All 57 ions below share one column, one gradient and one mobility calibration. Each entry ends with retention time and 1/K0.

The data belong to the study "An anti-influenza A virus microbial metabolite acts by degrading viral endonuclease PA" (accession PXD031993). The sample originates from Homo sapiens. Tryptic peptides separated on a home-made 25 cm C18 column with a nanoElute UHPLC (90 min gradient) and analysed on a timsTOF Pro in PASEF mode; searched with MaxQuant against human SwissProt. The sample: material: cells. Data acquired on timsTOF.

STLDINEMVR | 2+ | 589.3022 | 46.2 min | 0.903
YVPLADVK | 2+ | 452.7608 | 32.2 min | 0.829
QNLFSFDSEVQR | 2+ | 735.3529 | 55.9 min | 1.007
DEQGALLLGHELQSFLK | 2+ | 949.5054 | 82.9 min | 1.254
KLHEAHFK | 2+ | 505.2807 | 6.6 min | 0.844
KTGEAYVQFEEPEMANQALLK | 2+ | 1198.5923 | 57.0 min | 1.279
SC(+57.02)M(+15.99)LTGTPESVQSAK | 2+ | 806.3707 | 20.5 min | 1.042
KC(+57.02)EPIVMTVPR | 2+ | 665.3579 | 32.7 min | 0.973
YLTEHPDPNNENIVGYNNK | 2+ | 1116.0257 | 31.2 min | 1.209
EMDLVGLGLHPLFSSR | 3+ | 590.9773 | 78.6 min | 0.904
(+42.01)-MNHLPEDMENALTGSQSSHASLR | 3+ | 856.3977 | 63.8 min | 1.118
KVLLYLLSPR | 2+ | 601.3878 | 57.2 min | 0.975
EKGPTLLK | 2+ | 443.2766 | 14.0 min | 0.818
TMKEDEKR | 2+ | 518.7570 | 2.0 min | 0.842
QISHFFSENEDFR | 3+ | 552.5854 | 41.8 min | 0.848
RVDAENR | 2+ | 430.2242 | 3.8 min | 0.775
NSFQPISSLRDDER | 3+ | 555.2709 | 34.9 min | 0.815
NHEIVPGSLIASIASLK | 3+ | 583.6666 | 77.3 min | 0.910
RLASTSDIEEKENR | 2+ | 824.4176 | 9.2 min | 1.072
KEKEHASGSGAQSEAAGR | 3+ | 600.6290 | 4.0 min | 0.810
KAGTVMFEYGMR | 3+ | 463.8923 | 37.8 min | 0.767
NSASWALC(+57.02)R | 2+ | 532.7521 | 29.9 min | 0.857
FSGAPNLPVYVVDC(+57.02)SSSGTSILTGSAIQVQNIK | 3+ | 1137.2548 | 82.2 min | 1.328
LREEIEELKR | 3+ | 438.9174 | 17.6 min | 0.755
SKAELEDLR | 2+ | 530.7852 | 15.8 min | 0.882
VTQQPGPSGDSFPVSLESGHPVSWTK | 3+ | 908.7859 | 56.9 min | 0.989
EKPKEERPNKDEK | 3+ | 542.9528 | 3.1 min | 0.789
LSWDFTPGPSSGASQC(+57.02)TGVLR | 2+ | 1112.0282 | 66.1 min | 1.229
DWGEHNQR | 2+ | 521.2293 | 7.9 min | 0.870
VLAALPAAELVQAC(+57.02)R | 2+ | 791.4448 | 65.4 min | 1.065
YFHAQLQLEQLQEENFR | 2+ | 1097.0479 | 58.4 min | 1.237
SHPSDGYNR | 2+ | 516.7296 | 6.6 min | 0.813
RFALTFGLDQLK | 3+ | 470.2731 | 66.7 min | 0.806
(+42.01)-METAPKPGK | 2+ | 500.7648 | 14.4 min | 0.827
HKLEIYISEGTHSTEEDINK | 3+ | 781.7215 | 29.9 min | 0.966
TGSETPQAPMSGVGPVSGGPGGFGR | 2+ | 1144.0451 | 48.9 min | 1.259
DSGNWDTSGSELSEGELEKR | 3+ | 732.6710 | 37.7 min | 0.981
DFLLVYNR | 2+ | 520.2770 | 58.9 min | 0.877
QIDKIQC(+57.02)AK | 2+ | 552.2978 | 8.2 min | 0.917
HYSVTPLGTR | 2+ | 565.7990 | 20.1 min | 0.910
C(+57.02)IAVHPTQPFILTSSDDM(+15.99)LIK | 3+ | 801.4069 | 64.5 min | 0.970
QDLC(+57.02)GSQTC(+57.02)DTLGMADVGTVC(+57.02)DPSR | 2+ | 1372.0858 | 51.1 min | 1.339
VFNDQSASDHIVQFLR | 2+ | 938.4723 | 57.9 min | 1.187
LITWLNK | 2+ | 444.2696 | 48.2 min | 0.777
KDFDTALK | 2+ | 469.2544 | 15.4 min | 0.823
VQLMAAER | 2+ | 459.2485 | 22.6 min | 0.835
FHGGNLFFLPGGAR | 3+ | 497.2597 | 61.0 min | 0.779
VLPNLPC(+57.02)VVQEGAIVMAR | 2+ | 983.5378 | 81.0 min | 1.211
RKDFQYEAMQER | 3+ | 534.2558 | 16.1 min | 0.857
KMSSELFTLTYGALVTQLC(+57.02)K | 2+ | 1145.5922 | 82.6 min | 1.294
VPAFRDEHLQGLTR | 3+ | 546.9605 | 32.1 min | 0.861
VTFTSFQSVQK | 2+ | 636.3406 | 40.9 min | 0.945
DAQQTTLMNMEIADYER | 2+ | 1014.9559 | 62.5 min | 1.179
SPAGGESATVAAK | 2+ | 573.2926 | 8.5 min | 0.898
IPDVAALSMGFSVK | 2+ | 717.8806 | 75.8 min | 1.012
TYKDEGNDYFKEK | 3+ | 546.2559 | 14.7 min | 0.837
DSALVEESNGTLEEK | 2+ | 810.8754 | 29.9 min | 1.053